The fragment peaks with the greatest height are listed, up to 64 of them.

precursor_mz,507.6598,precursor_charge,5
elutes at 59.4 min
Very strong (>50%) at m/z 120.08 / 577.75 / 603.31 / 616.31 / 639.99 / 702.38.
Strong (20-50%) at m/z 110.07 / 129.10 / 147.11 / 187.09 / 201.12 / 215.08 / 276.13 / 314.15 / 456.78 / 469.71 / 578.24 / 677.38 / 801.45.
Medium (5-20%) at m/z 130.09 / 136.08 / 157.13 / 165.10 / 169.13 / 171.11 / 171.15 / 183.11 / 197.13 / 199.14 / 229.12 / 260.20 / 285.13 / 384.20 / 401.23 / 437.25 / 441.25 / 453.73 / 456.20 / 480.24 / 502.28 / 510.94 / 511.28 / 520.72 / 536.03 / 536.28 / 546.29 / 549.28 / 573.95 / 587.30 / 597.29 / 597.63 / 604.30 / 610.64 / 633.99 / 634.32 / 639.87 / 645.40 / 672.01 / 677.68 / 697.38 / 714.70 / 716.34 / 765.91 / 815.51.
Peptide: EVFQIASNDHDAAINRYSRLSK
Match probability: 90%
Mass error: -1.9 ppm; Explained intensity: 34%; Bond coverage: 10 of 21; Measured neutral mass: 2533.263 Da; Residues whose order the peaks leave open: E1-V2, F3-Q4, A12-S21
Peak identities:
H immonium	110.07
F immonium	120.08
y1-18	129.10
y1-17	130.09
Y immonium	136.08
y1	147.11
a2	201.12
b2	229.12
y13^3+	510.94
y13^3+ iso1	511.28
y14^3+	549.28
y15^3+	587.30
y16^3+	616.31
precursor^4+	634.32
y11^2+	639.87
y17^3+	639.99
y18^3+	677.68
y12^2+	697.38
y13^2+	765.91

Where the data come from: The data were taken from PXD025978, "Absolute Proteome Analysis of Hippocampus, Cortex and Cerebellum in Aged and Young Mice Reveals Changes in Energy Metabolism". This one is from Mus musculus. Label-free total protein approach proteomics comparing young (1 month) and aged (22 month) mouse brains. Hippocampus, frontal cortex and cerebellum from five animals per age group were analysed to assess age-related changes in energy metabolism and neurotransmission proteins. The digestion used trypsin. Which instrument and fragmentation? Q Exactive HF and HCD.